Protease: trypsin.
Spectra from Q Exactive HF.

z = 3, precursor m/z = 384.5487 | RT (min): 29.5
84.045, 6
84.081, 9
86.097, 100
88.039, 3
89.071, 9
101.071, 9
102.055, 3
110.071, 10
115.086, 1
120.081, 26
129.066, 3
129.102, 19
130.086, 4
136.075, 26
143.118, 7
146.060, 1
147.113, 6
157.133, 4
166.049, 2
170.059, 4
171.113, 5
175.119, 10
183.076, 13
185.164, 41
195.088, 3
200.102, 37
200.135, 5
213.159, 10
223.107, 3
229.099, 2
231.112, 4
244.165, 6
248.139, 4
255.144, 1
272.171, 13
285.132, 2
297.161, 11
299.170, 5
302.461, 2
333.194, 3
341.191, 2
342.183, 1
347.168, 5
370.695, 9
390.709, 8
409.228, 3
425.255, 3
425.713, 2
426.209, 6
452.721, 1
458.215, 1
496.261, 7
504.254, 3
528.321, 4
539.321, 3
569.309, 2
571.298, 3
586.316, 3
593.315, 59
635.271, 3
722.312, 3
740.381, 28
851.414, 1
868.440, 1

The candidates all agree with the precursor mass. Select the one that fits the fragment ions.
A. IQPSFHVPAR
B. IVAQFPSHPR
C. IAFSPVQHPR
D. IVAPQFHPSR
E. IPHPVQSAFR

B - IVAQFPSHPR. Matches (b and y ions) = 1 for A, 10 for B, 3 for C, 4 for D and 1 for E.

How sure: confident
Fragment matches: immonium Q-NH3 at 84.045, immonium L/I at 86.097, immonium Q at 101.071, immonium H at 110.071, immonium F at 120.081, internal-VA-CO at 143.118, internal-VA at 171.113, y1 at 175.119, a2 at 185.164, internal-AQ at 200.102, b2 at 213.159, y2-NH3 at 255.144, y2 at 272.171, y5++ at 297.161, internal-VAQ at 299.170, internal-AQF at 347.168, y6++ at 370.695, y3 at 409.228, y7-NH3++ at 426.209, y4 at 496.261, y5 at 593.315, y6 at 740.381, y7-NH3 at 851.414, y7 at 868.440